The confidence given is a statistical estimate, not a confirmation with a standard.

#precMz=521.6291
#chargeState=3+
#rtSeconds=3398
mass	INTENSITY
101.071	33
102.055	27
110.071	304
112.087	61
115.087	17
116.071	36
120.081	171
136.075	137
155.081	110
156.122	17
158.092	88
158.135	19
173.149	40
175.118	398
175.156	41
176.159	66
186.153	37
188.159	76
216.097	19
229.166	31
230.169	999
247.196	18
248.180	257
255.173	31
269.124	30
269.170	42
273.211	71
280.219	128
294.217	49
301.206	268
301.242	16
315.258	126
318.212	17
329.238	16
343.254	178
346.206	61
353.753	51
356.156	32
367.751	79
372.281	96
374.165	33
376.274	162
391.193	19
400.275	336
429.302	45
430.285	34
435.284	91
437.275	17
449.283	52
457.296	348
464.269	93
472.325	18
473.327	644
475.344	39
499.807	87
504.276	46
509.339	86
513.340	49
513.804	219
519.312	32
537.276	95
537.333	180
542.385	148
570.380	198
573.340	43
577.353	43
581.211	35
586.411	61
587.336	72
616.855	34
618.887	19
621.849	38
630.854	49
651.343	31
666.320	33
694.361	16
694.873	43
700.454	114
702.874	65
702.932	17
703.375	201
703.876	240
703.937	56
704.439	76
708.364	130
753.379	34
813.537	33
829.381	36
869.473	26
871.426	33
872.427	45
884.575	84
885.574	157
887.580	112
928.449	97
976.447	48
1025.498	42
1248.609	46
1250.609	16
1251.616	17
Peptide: [+229.1629]-K[+229.1629]FYEFSQR
Chance of being right: 0.99
Alternative assignments: none
Precursor error: -0.2 ppm
Share of listed intensity explained: 28%
Bonds covered: 7 of 7
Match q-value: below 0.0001
Species: Mus musculus
Measured neutral mass: 1561.865 Da
Order not shown by the fragments: none
Fragment assignments: 175.12 [y1] | 537.28 [y4] | 666.32 [y5] | 829.38 [y6] | 976.45 [y7] | 294.22 [b1++] | 367.75 [b2++] | 449.28 [b3++] | 513.80 [b4++] | 587.34 [b5++] | 630.85 [b6++] | 158.09 [y1-NH3] | 621.85 [b6-H2O++] | 101.07 [immonium Q] | 102.06 [immonium E] | 112.09 [immonium R-NH3] | 120.08 [immonium F] | 136.08 [immonium Y] | 230.17 [whole tag]

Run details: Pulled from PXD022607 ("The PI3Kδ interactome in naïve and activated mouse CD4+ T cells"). The sample derives from Mus musculus. Sample details: material: CD4+ T cell blasts; extract: streptavidin affinity purification; mixed: p110δ-AviTag vs control pull-down, unstimulated vs TCR-stimulated. Proteolytic enzyme: trypsin. Fragmentation was carried out by HCD, with Q Exactive Plus as the instrument.